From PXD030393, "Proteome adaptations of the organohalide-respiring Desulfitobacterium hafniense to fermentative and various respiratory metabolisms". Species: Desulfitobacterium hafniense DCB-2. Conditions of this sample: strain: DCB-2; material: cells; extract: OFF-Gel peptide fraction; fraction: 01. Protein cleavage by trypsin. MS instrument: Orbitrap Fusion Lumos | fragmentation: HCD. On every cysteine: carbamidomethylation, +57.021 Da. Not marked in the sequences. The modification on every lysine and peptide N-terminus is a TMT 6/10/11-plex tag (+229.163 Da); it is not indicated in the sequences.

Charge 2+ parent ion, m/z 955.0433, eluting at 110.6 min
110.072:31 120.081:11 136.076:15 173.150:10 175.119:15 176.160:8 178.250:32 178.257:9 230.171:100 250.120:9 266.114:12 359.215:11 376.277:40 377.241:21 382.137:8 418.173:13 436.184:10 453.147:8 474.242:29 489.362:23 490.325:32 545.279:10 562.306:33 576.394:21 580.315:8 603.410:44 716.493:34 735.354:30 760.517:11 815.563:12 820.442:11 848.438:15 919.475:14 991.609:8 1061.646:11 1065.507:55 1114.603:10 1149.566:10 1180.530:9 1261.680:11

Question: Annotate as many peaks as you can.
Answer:
y(1)+	376.277
y(2)+	489.362
y(3)+	576.394
y(5)+	760.517
y(8)+	1061.646
b(1)+	359.215
b(2)+	474.242
b(3)+	545.279
b(4)+	735.354
b(5)+	848.438
b(6)+	919.475
b(8)+	1149.566
a(5)+	820.442
whole tag	230.171

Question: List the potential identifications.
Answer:
#1 EDAW[+3.9949]LATEALSLK [very likely]

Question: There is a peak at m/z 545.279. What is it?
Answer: Ion b(3)+ is the peak at m/z 545.279: the first 3 residues (EDA), charge 1+.

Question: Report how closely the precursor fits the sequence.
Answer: From the calculated m/z, 955.0378, an error of +5.8 ppm follows.

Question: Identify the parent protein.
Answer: NH(3)-dependent NAD(+) synthetase (nadE, B8FWX5), residues 70 to 82.